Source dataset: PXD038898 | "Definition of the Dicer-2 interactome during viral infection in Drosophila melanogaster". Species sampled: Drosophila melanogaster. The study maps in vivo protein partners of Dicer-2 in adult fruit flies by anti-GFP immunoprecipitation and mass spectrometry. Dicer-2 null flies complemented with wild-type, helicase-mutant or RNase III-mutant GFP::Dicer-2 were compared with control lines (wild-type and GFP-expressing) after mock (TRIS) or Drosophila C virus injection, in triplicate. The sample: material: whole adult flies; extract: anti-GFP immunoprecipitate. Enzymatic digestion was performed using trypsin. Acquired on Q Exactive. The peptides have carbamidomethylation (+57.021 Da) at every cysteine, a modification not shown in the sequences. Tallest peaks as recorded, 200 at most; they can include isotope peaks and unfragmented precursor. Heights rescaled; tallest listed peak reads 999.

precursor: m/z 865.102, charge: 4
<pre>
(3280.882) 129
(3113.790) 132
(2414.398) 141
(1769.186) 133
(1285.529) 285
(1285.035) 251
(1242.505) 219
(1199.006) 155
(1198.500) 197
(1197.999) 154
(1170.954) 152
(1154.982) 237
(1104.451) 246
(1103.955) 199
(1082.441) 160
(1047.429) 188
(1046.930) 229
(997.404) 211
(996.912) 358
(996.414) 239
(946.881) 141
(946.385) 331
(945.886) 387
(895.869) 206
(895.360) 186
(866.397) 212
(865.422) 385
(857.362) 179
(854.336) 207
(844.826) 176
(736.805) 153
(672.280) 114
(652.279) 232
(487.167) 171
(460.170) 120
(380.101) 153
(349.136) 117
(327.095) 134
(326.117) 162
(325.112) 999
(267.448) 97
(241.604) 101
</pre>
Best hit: DVSQSDEQSSSTNTTTTTDHTNHESDTDSDSK
Match probability: 90%
Peak assignments:
mz,ion
652.279,y6
854.336,y8
736.805,y13²⁺
844.826,y15²⁺
895.360,y16²⁺
945.886,y17²⁺
996.414,y18²⁺
1046.930,y19²⁺
1103.955,y20²⁺
1197.999,y22²⁺
1285.035,y24²⁺
460.170,int QSDE
895.869,y16²⁺ M+1
946.385,y17²⁺ M+1
946.881,y17²⁺ M+2
996.912,y18²⁺ M+1
1047.429,y19²⁺ M+1
1104.451,y20²⁺ M+1
1198.500,y22²⁺ M+1
1199.006,y22²⁺ M+2
1285.529,y24²⁺ M+1